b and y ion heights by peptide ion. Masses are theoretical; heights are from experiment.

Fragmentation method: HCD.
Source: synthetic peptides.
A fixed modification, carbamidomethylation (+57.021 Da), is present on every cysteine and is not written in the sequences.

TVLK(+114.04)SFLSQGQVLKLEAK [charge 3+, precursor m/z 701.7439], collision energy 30
147.113: 16% <y(1)+>
201.123: 80% <b(2)+>
218.150: 35% <y(2)+>
314.207: 9% <b(3)+>
347.193: 7% <y(3)+>
460.277: 17% <y(4)+>
493.306: 7% <y(9)++>
556.345: 11% <b(4)+>
557.335: 11% <y(10)++>
588.372: 13% <y(5)+>
600.851: 25% <y(11)++>
657.393: 17% <y(12)++>
701.888: 17% <b(12)++>
730.927: 23% <y(13)++>
774.443: 100% <y(14)++>
800.524: 16% <y(7)+>
895.512: 68% <y(15)++>
943.541: 12% <b(16)++>
952.054: 82% <y(16)++>
985.604: 22% <y(9)+>
1113.663: 6% <y(10)+>
1175.642: 3% <b(10)+>
1200.695: 17% <y(11)+>
1313.779: 4% <y(12)+>
1547.879: 6% <y(14)+>

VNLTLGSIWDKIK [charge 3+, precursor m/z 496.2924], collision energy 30
147.113: 25% <y(1)+>
214.119: 89% <b(2)+>
260.197: 14% <y(2)+>
327.203: 8% <b(3)+>
345.203: 8% <y(5)++>
388.292: 26% <y(3)+>
401.745: 6% <y(6)++>
428.250: 5% <b(4)+>
445.261: 8% <y(7)++>
473.771: 40% <y(8)++>
503.319: 32% <y(4)+>
530.313: 70% <y(9)++>
580.837: 70% <y(10)++>
598.356: 3% <b(6)+>
637.379: 61% <y(11)++>
685.388: 14% <b(7)+>
689.398: 86% <y(5)+>
694.401: 54% <y(12)++>
802.482: 19% <y(6)+>
889.514: 23% <y(7)+>
946.536: 100% <y(8)+>
1059.620: 43% <y(9)+>
1160.667: 25% <y(10)+>

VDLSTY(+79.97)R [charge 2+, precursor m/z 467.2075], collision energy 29
175.119: 10% <y(1)+>
215.103: 36% <b(2)+>
328.187: 4% <b(3)+>
360.160: 3% <y(5)++>
418.149: 8% <y(2)+>
519.196: 31% <y(3)+>
606.228: 100% <y(4)+>
719.312: 79% <y(5)+>
834.339: 75% <y(6)+>

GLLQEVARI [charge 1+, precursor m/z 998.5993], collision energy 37
171.113: 60% <b(2)+>
284.197: 100% <b(3)+>
288.203: 20% <y(2)+>
359.240: 27% <y(3)+>
412.255: 40% <b(4)+>
458.309: 67% <y(4)+>
541.298: 80% <b(5)+>
587.351: 13% <y(5)+>
640.366: 27% <b(6)+>
711.404: 7% <b(7)+>
715.410: 13% <y(6)+>
828.494: 13% <y(7)+>
867.505: 33% <b(8)+>

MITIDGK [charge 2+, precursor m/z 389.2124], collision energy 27
147.113: 3% <y(1)+>
204.134: 30% <y(2)+>
245.132: 14% <b(2)+>
319.161: 34% <y(3)+>
346.180: 2% <b(3)+>
432.245: 9% <y(4)+>
533.293: 100% <y(5)+>
646.377: 29% <y(6)+>

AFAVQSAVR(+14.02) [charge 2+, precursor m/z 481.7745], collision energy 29
189.135: 11% <y(1)+>
219.113: 77% <b(2)+>
287.669: 7% <y(5)++>
288.203: 4% <y(2)+>
290.150: 66% <b(3)+>
337.203: 6% <y(6)++>
359.240: 7% <y(3)+>
389.218: 5% <b(4)+>
446.272: 46% <y(4)+>
574.331: 100% <y(5)+>
673.399: 54% <y(6)+>
744.436: 97% <y(7)+>
891.505: 1% <y(8)+>

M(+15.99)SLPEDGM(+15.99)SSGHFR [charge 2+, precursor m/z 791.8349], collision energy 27
175.119: 3% <y(1)+>
235.075: 47% <b(2)+>
322.187: 4% <y(2)+>
348.159: 53% <b(3)+>
459.246: 1% <y(3)+>
516.268: 3% <y(4)+>
603.300: 4% <y(5)+>
618.259: 85% <y(11)++>
674.801: 19% <y(12)++>
689.281: 4% <b(6)+>
690.332: 5% <y(6)+>
894.389: 14% <y(8)+>
1009.416: 10% <y(9)+>
1138.458: 5% <y(10)+>
1235.511: 100% <y(11)+>
1348.595: 4% <y(12)+>

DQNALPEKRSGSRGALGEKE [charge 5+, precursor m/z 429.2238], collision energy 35
148.060: 53% <y(1)+>
244.093: 68% <b(2)+>
276.155: 15% <y(2)+>
358.136: 43% <b(3)+>
429.173: 45% <b(4)+>
430.235: 1% <y(8)++>
458.920: 15% <y(13)+++>
462.219: 2% <y(4)+>
501.934: 13% <y(14)+++>
502.262: 10% <y(10)++>
534.285: 100% <y(15)+++>
571.980: 8% <y(16)+++>
575.304: 6% <y(5)+>
595.659: 2% <y(17)+++>
687.876: 3% <y(13)++>
800.924: 4% <y(15)++>

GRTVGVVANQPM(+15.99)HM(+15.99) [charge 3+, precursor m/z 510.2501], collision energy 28
166.053: 19% <y(1)+>
274.104: 19% <y(4)++>
285.672: 8% <b(6)++>
303.112: 19% <y(2)+>
335.206: 15% <b(7)++>
370.724: 8% <b(8)++>
395.155: 4% <y(6)++>
427.746: 8% <b(9)++>
430.673: 8% <y(7)++>
450.148: 8% <y(3)+>
471.267: 12% <b(5)+>
491.775: 19% <b(10)++>
547.200: 96% <y(4)+>
570.336: 100% <b(6)+>
669.404: 69% <b(7)+>
675.259: 4% <y(5)+>
740.441: 31% <b(8)+>
789.302: 23% <y(6)+>
854.484: 12% <b(9)+>
860.339: 15% <y(7)+>
982.543: 8% <b(10)+>

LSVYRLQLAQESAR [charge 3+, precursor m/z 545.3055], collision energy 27
175.119: 1% <y(1)+>
201.123: 14% <b(2)+>
295.648: 1% <y(5)++>
331.167: 1% <y(6)++>
333.188: 5% <y(3)+>
430.753: 4% <b(7)++>
462.231: 9% <y(4)+>
487.295: 2% <b(8)++>
586.331: 5% <y(10)++>
586.843: 3% <b(10)++>
590.289: 16% <y(5)+>
619.356: 1% <b(5)+>
661.326: 12% <y(6)+>
667.862: 44% <y(11)++>
717.397: 85% <y(12)++>
732.440: 1% <b(6)+>
760.913: 100% <y(13)++>
774.410: 6% <y(7)+>
860.499: 6% <b(7)+>
973.583: 3% <b(8)+>
1044.620: 2% <b(9)+>